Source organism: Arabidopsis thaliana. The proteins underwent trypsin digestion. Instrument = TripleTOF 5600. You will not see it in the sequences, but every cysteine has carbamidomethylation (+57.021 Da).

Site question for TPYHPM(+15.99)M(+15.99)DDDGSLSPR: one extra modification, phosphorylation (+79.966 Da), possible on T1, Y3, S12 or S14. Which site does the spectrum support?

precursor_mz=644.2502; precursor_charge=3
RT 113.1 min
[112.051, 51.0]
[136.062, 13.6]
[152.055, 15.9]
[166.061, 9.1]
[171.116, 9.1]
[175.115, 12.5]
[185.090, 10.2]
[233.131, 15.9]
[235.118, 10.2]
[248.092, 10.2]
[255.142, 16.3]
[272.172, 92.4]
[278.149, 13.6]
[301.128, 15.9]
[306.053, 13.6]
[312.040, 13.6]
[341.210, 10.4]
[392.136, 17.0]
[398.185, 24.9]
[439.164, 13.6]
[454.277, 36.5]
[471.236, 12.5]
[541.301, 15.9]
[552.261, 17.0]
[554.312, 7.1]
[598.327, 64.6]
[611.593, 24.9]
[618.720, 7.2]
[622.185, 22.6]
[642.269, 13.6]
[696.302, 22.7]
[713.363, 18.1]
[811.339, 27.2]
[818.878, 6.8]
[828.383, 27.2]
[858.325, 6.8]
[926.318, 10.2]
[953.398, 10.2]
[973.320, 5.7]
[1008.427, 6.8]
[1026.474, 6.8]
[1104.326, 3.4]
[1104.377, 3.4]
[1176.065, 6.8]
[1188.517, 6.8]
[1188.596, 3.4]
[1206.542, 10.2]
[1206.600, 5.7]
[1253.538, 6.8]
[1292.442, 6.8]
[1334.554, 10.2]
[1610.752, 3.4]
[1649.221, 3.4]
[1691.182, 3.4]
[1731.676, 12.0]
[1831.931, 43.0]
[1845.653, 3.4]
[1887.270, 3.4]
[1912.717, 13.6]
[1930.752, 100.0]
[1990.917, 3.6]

S14, not S12, is consistent with y_3 at 439.164 and y_4 at 552.261. Modification at S14 explains y_4 at 552.261, y_6 at 696.302 and y_7 at 811.339; modification at Y3 does not. When tested against y_4 at 552.261, y_6 at 696.302 and y_7 at 811.339, the placement at S14 holds and the placement at T1 does not. It sits on S14: TPYHPM(+15.99)M(+15.99)DDDGSLS(+79.97)PR.

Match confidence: high, 99%
Labelled peaks:
  171.12 a_2
  235.12 int. HP
  255.14 y_2-17
  272.17 y_2
  301.13 int. YH
  439.16 y_3
  454.28 y_4-98
  541.30 y_5-98
  552.26 y_4
  598.33 y_6-98
  611.59 parent-98^3
  622.19 int. PM(+15.99)M(+15.99)DD
  642.27 int. PYHPM(+15.99)
  696.30 y_6
  713.36 y_7-98
  811.34 y_7
  828.38 y_8-98
  1292.44 b_11
  1334.55 y_12-98
  1731.68 y_15-98